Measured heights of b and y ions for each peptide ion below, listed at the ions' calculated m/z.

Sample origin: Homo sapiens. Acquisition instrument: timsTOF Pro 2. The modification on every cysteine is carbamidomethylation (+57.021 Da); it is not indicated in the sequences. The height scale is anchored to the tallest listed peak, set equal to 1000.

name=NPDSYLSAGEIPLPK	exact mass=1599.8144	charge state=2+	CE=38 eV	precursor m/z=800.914
(212.103,509) "b2"
(244.166,446) "y2"
(327.130,391) "b3"
(414.162,1000) "b4"
(454.302,764) "y4"
(567.386,182) "y5"
(577.225,473) "b5"
(690.309,427) "b6"
(696.429,400) "y6"
(753.451,691) "y7"
(777.341,391) "b7"
(824.488,609) "y8"
(905.400,318) "b9"
(911.520,491) "y9"
(1024.604,373) "y10"
(1034.443,91) "b10"
(1147.527,673) "b11"
(1187.667,864) "y11"
(1244.579,382) "b12"
(1274.699,227) "y12"
$$$$

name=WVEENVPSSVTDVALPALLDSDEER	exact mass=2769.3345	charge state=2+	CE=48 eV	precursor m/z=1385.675
(757.352,1000) "b6"
(941.436,390) "b8"
(1144.548,720) "y10"
(1257.632,878) "y11"
(1442.680,622) "b13"
(1626.801,524) "b15"
(1643.812,951) "y15"
$$$$

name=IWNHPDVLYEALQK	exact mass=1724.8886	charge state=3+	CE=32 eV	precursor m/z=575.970
(275.171,577) "y2"
(388.255,639) "y3"
(431.714,804) "b7++"
(459.293,835) "y4"
(551.273,784) "b4"
(588.319,835) "y10++"
(588.335,587) "y5"
(648.325,320) "b5"
(656.848,670) "y11++"
(713.870,1000) "y12++"
(726.370,742) "b12++"
(751.398,639) "y6"
(763.352,639) "b6"
(806.910,412) "y13++"
(862.421,784) "b7"
(864.483,660) "y7"
(975.505,278) "b8"
(1175.631,464) "y10"
$$$$

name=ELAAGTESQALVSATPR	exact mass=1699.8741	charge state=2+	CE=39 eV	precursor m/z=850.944
(243.134,694) "b2"
(272.172,236) "y2"
(314.171,388) "b3"
(373.219,1000) "y3"
(385.208,338) "b4"
(442.230,446) "b5"
(444.257,293) "y4"
(531.289,605) "y5"
(543.277,318) "b6"
(630.357,490) "y6"
(743.441,478) "y7"
(759.352,287) "b8"
(814.478,478) "y8"
(887.411,140) "b9"
(942.537,185) "y9"
(958.448,293) "b10"
(1029.569,465) "y10"
(1071.532,217) "b11"
(1158.611,191) "y11"
(1170.600,338) "b12"
(1259.659,248) "y12"
(1316.680,178) "y13"
(1387.718,312) "y14"
$$$$

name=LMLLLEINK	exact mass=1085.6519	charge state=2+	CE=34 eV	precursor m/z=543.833
(245.132,73) "b2"
(358.216,524) "b3"
(374.240,218) "y3"
(503.282,1000) "y4"
(616.366,613) "y5"
(729.451,185) "y6"
(826.511,363) "b7"
(842.535,89) "y7"
(973.575,976) "y8"
$$$$

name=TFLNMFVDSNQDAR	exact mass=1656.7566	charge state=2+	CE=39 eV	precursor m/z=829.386
(246.156,135) "y2"
(249.123,318) "b2"
(361.183,494) "y3"
(362.207,459) "b3"
(476.250,412) "b4"
(603.284,523) "y5"
(607.291,347) "b5"
(690.317,365) "y6"
(754.359,212) "b6"
(805.344,624) "y7"
(853.428,112) "b7"
(904.412,247) "y8"
(968.455,353) "b8"
(1051.480,153) "y9"
(1055.487,135) "b9"
(1182.521,329) "y10"
(1296.564,1000) "y11"
(1297.588,371) "b11"
$$$$

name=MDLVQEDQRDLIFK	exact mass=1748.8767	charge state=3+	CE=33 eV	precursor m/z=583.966
(294.181,707) "y2"
(360.159,565) "b3"
(407.265,808) "y3"
(459.227,465) "b4"
(520.349,737) "y4"
(635.376,515) "y5"
(646.336,1000) "y10++"
(752.412,646) "y12++"
(809.925,899) "y13++"
(1163.605,636) "y9"
(1291.664,444) "y10"
$$$$